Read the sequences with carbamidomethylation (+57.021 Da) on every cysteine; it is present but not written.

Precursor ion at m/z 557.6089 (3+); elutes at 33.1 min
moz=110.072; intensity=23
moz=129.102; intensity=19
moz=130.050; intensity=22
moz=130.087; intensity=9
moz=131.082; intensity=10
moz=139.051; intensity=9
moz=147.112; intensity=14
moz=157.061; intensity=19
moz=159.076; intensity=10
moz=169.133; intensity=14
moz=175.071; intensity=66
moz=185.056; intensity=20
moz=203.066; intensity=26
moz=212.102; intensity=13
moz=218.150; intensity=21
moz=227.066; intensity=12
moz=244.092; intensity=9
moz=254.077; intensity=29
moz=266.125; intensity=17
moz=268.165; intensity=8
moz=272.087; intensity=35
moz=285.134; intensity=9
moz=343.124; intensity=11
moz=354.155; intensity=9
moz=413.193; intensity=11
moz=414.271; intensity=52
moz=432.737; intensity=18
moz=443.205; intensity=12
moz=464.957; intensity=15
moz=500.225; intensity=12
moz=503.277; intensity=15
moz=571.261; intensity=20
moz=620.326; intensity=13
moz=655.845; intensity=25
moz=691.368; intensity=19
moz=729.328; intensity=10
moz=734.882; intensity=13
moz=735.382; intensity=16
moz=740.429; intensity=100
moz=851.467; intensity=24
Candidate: N[Deamidated]SSAASFHQPTQPVAK, probability 99%
PTMs: deamidation on N1
Elemental formula: C72H111N21O25
Precursor mass error: -0.7 ppm
Share of listed intensity explained: 75%
Bonds covered: 9 of 15
Species: Homo sapiens
Order taken from the database: N1-S2, S6-F7, H8-Q9, P10-Q12, P13-V14
Fragment annotation:
  147.11 y1+
  218.15 y2+
  414.27 y4+
  740.43 y7+
  503.28 y9++
  620.33 y11++
  655.85 y12++
  691.37 y13++
  734.88 y14++
  203.07 b2+
  129.10 y1-H2O+
  130.09 y1-NH3+
  851.47 y8-NH3+
  185.06 b2-H2O+
  272.09 b3-H2O+
  343.12 b4-H2O+
  175.07 a2+
  131.08 int SA-CO
  159.08 int SA
  266.13 int HQ
  268.17 int PVA
  285.13 int FH
  413.19 int FHQ
  443.21 int ASFH
  500.23 int SFHQ
  110.07 Imm-H
  735.38 y14++ 13C

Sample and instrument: The origin of the sample is Homo sapiens. The fragmentation method was HCD.